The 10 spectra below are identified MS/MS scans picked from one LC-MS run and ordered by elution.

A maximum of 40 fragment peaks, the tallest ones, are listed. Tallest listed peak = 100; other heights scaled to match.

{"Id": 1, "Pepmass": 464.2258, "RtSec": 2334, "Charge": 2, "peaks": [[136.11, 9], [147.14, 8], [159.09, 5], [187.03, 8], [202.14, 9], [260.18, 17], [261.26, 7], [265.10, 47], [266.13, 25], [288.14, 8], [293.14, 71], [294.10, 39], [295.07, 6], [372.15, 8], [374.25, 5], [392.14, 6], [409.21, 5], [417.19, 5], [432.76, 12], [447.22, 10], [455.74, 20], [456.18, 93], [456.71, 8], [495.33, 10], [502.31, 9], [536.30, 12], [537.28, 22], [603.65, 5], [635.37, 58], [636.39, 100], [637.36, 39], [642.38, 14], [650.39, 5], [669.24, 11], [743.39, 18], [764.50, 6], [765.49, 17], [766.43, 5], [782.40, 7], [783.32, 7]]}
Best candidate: YEVM[Oxidation]EIK (secure)
Calculated mass: 926.4419 Da | Protein match: Uncharacterized protein (AB1Y20_019997, A0AB34JTY3) | Precursor neutral mass: 926.437 Da
Identified fragments:
147.14	y1
260.18	y2
536.30	y4
635.37	y5
764.50	y6
293.14	b2
392.14	b3
372.15	y3-NH3
374.25	b3-H2O
650.39	b5-H2O
265.10	a2
456.18	p-NH3++

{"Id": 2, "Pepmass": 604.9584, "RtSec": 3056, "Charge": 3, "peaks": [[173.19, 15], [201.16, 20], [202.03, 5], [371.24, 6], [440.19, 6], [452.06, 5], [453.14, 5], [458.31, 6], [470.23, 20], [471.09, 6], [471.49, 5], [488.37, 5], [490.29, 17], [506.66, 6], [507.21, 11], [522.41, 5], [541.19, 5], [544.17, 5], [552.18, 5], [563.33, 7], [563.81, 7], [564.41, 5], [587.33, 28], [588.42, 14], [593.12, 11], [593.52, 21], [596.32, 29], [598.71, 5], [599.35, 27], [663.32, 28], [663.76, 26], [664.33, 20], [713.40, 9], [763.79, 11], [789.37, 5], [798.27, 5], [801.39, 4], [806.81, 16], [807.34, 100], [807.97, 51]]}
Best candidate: SISTVEAIKEM[Oxidation]GADM[Oxidation]AK (probable)
Calculated mass: 1811.8645 Da | Protein match: Uncharacterized protein (AB1Y20_005533, A0AB34J6U4) | Precursor neutral mass: 1811.853 Da
Identified fragments:
507.21	y9++
563.33	y10++
598.71	y11++
663.32	y12++
763.79	y14++
807.34	y15++
201.16	b2
488.37	b5
801.39	b8
371.24	b4-H2O
470.23	b5-H2O
789.37	b15-H2O++
173.19	a2
471.09	b5-H2O iso1

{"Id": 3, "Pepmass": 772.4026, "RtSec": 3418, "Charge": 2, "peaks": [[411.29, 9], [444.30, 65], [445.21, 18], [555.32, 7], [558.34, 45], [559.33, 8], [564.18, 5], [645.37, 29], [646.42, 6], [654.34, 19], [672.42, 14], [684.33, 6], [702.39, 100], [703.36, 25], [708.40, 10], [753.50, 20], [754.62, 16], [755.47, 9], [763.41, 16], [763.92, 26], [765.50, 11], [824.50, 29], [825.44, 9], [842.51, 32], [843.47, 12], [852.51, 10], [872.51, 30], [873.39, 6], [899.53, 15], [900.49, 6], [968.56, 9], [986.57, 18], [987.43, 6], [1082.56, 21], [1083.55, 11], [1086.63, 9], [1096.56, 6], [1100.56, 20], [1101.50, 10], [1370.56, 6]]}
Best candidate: SVVTADVVAGSNPTAR (probable)
Calculated mass: 1542.8002 Da | Protein match: 60S ribosomal protein L27 (AB1Y20_004269, A0AB34J9C9) | Precursor neutral mass: 1542.791 Da
Identified fragments:
444.30	y4
558.34	y5
645.37	y6
702.39	y7
872.51	y9
1086.63	y11
672.42	b7
842.51	b9
899.53	b10
986.57	b11
1100.56	b12
684.33	y7-H2O
555.32	b6-H2O
654.34	b7-H2O
753.50	b8-H2O
824.50	b9-H2O
968.56	b11-H2O
1082.56	b12-H2O
763.41	p-H2O++
445.21	y4 iso1
559.33	y5 iso1
646.42	y6 iso1
703.36	y7 iso1
825.44	b9-H2O iso1
843.47	b9 iso1
873.39	y9 iso1
900.49	b10 iso1
987.43	b11 iso1
1101.50	b12 iso1

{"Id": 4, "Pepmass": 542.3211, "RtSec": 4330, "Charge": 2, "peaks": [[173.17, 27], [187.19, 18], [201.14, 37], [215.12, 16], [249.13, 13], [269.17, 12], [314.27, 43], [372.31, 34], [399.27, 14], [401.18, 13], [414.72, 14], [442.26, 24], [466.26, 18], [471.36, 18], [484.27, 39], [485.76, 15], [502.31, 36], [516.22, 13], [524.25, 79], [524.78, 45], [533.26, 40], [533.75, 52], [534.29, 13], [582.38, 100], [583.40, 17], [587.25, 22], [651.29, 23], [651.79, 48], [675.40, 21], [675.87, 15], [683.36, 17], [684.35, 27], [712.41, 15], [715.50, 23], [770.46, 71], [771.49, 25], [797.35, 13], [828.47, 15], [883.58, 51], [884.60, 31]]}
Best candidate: SLLSTPLPGAK (secure)
Calculated mass: 1082.6336 Da | Protein match: Rab-GAP TBC domain-containing protein (AB1Y20_022268, A0AB34JGK5) | Precursor neutral mass: 1082.628 Da
Identified fragments:
372.31	y4
582.38	y6
683.36	y7
770.46	y8
883.58	y9
442.26	y9++
201.14	b2
314.27	b3
401.18	b4
502.31	b5
712.41	b7
484.27	b5-H2O
173.17	a2
533.26	p-H2O++
583.40	y6 iso1
771.49	y8 iso1
884.60	y9 iso1

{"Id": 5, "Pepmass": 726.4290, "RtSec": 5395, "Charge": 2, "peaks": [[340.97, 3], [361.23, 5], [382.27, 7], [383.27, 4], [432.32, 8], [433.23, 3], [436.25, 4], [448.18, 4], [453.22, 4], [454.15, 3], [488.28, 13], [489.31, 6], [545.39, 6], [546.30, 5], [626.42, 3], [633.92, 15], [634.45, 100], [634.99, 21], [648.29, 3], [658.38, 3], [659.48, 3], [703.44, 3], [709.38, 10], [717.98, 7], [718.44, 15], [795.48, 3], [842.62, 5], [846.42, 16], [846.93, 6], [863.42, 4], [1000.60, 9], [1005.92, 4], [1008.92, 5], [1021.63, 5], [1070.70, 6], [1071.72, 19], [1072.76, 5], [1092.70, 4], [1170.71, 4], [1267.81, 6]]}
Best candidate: ANPVANNLIIATIK (probable)
Calculated mass: 1450.8508 Da | Protein match: Uncharacterized protein (AB1Y20_008690, A0AB34IUK6) | Precursor neutral mass: 1450.843 Da
Identified fragments:
361.23	y3
432.32	y4
545.39	y5
658.38	y6
1070.70	y10
633.92	y12++
382.27	b4
453.22	b5
436.25	b5-NH3
433.23	y4 iso1

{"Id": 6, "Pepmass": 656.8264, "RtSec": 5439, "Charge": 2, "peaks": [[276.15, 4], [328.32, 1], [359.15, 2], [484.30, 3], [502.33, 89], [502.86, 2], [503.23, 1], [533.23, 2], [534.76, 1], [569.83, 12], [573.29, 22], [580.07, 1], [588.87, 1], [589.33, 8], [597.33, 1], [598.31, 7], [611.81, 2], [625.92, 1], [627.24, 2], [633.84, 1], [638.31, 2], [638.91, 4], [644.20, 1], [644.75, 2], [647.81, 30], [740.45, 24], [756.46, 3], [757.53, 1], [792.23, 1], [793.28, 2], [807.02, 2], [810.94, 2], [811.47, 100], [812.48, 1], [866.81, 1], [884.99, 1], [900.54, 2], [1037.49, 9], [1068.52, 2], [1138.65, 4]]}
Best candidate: DINHFLAPETGV (secure)
Calculated mass: 1311.6459 Da | Protein match: CBS domain-containing protein (AB1Y20_022594, A0AB34JGP7) | Precursor neutral mass: 1311.638 Da
Identified fragments:
276.15	y3
502.33	y5
573.29	y6
740.45	b6
811.47	b7
1037.49	b9
1138.65	b10
569.83	b10++
598.31	b11++
484.30	y5-H2O
589.33	b11-H2O++
647.81	p-H2O++
812.48	b7 iso1

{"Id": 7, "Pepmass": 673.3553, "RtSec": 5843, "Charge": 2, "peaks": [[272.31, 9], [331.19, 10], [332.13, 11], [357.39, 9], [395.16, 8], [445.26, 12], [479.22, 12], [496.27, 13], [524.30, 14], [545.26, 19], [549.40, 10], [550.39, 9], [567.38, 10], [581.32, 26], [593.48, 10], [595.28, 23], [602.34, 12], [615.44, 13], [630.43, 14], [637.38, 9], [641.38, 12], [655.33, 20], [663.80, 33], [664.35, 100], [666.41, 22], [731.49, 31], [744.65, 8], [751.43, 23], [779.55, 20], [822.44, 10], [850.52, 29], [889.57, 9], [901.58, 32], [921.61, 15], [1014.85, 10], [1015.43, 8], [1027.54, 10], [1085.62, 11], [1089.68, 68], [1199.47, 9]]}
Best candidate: AANPAAALAAEFTK (secure)
Calculated mass: 1344.7038 Da | Protein match: UMP-CMP kinase (AB1Y20_000184, A0AB34K458) | Precursor neutral mass: 1344.696 Da
Identified fragments:
395.16	y3
524.30	y4
595.28	y5
666.41	y6
779.55	y7
850.52	y8
921.61	y9
1089.68	y11
545.26	y11++
602.34	y12++
496.27	b6
567.38	b7
751.43	b9
822.44	b10
593.48	y12-H2O++
479.22	b6-NH3
549.40	b7-H2O
664.35	p-H2O++

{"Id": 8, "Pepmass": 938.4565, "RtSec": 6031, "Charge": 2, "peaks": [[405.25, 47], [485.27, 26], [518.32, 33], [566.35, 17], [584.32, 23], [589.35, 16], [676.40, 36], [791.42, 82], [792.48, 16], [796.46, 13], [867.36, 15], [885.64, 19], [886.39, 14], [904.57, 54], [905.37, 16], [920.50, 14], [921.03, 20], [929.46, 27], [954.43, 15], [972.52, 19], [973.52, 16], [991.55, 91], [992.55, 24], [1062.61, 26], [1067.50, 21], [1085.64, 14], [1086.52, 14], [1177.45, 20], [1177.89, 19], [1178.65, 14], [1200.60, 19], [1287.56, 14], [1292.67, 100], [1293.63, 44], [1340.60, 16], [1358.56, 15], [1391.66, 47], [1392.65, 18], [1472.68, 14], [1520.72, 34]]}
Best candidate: ELLEVDDASLDSALTER (secure)
Calculated mass: 1874.9109 Da | Protein match: Myosin motor domain-containing protein (AB1Y20_003399, A0AB34JD81) | Precursor neutral mass: 1874.898 Da
Identified fragments:
405.25	y3
518.32	y4
589.35	y5
676.40	y6
791.42	y7
904.57	y8
991.55	y9
1062.61	y10
1292.67	y12
1391.66	y13
1520.72	y14
485.27	b4
584.32	b5
972.52	b9
1085.64	b10
1200.60	b11
1287.56	b12
1358.56	b13
566.35	b5-H2O
796.46	b7-H2O
867.36	b8-H2O
954.43	b9-H2O
1067.50	b10-H2O
1340.60	b13-H2O
929.46	p-H2O++
792.48	y7 iso1
905.37	y8 iso1
992.55	y9 iso1
1293.63	y12 iso1
1392.65	y13 iso1

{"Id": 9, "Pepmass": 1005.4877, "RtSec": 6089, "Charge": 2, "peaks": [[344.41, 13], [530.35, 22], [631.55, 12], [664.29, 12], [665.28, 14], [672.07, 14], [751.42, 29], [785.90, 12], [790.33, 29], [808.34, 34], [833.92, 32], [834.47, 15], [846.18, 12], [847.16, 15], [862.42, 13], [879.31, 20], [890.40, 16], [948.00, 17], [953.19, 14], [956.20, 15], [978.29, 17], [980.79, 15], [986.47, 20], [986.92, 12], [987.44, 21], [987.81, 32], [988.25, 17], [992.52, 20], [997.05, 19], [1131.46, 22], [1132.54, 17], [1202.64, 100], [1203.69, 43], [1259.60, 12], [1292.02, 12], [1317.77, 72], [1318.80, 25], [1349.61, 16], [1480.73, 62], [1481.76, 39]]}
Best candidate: TEIWYDPIIQSSDSVEK (secure)
Calculated mass: 2008.9630 Da | Protein match: DNA-directed RNA polymerase subunit (AB1Y20_020353, A0AB34JXD5) | Precursor neutral mass: 2008.961 Da
Identified fragments:
664.29	y6
751.42	y7
879.31	y8
992.52	y9
1202.64	y11
1317.77	y12
1480.73	y13
833.92	y14++
890.40	y15++
344.41	b3
530.35	b4
808.34	b6
1131.46	b9
1259.60	b10
862.42	y8-NH3
790.33	b6-H2O
665.28	a5
1132.54	b9 iso1
1203.69	y11 iso1
1318.80	y12 iso1
1481.76	y13 iso1

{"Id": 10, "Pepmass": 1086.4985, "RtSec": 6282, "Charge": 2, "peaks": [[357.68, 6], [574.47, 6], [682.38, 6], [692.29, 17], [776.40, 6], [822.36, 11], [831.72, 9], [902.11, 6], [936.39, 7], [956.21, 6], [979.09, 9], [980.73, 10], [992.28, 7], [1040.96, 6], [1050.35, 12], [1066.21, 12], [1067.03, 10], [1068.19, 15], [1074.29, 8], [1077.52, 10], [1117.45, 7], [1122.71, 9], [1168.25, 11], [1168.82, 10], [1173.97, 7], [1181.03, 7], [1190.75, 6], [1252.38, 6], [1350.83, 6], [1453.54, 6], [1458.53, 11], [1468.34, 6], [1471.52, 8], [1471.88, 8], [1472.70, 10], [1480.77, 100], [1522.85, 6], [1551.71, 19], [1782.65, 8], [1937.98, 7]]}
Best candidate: LDGMGFAPFGEVEGDGM[Oxidation]TVVK (probable)
Calculated mass: 2170.9915 Da | Protein match: peptidylprolyl isomerase (AB1Y20_004552, A0AB34IYF0) | Precursor neutral mass: 2170.982 Da
Identified fragments:
822.36	y8
1050.35	y10
1480.77	y14
1551.71	y15
776.40	y15++
692.29	b7
936.39	b9
1122.71	b11
1350.83	b13
1522.85	b15
1077.52	p-H2O++

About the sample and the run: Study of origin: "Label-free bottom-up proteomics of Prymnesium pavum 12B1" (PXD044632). Sample species: Prymnesium parvum. Sample conditions: strain: 12B1; material: lyophilized cell pellet; extract: tryptic peptides (urea/SDS lysate). Digestion enzyme: trypsin. How were the spectra acquired? On Orbitrap Fusion, using CID. The fragment scans are low resolution (about ±0.5 m/z).